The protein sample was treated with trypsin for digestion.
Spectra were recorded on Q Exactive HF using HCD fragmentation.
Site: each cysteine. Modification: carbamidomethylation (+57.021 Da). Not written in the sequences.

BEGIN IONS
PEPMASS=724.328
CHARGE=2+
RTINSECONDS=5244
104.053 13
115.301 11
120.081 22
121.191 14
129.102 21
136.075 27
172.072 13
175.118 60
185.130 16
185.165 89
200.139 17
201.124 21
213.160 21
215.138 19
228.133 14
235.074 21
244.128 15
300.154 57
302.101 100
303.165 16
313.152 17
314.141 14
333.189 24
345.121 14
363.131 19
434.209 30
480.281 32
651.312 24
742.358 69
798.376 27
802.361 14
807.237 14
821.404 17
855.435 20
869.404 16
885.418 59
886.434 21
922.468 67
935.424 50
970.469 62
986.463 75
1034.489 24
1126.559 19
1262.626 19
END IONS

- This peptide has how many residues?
  13 amino acid residues.

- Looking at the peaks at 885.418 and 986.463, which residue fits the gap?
  Measured gap 101.045 versus residue mass 101.048: a match to threonine (T).

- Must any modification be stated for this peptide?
  Yes, namely oxidation on M12.

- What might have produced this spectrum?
  MSSGVTSFSELM[+15.9949]R [very high]

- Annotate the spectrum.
  y1 at 175.12, y5 at 651.31, y6 at 798.38, y7 at 885.42, y8 at 986.46, b4 at 363.13, y7-H2O++ at 434.21, b4-H2O at 345.12, int. SGV at 244.13, immonium M at 104.05, immonium F at 120.08

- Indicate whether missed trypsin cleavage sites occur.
  No missed sites.

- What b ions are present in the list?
  b4.

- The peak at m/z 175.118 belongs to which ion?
  The peak at m/z 175.118 belongs to y1, i.e. the last residue (R), charge 1+.